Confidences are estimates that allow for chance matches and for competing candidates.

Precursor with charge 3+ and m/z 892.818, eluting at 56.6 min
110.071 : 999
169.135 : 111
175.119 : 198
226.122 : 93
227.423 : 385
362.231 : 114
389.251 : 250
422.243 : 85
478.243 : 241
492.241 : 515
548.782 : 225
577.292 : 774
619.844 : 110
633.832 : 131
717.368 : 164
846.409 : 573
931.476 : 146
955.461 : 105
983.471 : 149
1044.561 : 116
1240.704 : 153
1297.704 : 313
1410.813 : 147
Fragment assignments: {"y1+": 175.119, "y3+": 389.251, "y9+": 931.476, "y10+": 1044.561, "y12+": 1240.704, "y13+": 1297.704, "y14+": 1410.813, "b1+": 362.231, "b4+": 717.368, "b5+": 846.409, "b6+": 983.471, "b6++": 492.241, "b7++": 548.782, "b8++": 577.292, "b9++": 633.832, "immonium H": 110.071}
Proposed peptide: [+304.2054]-GPEEEHLGILGPVIAAEVGDTIR, almost certain
Mods: an iTRAQ 8-plex tag on the N-terminus
Formula: C111[13C]7H194N31[15N]O38
Matched intensity: 81%
Precursor neutral mass: 2675.432 Da

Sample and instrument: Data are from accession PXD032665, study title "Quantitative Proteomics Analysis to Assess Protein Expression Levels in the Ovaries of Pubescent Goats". Sample: Capra hircus. Protease for the digest: trypsin. The data come from Q Exactive HF.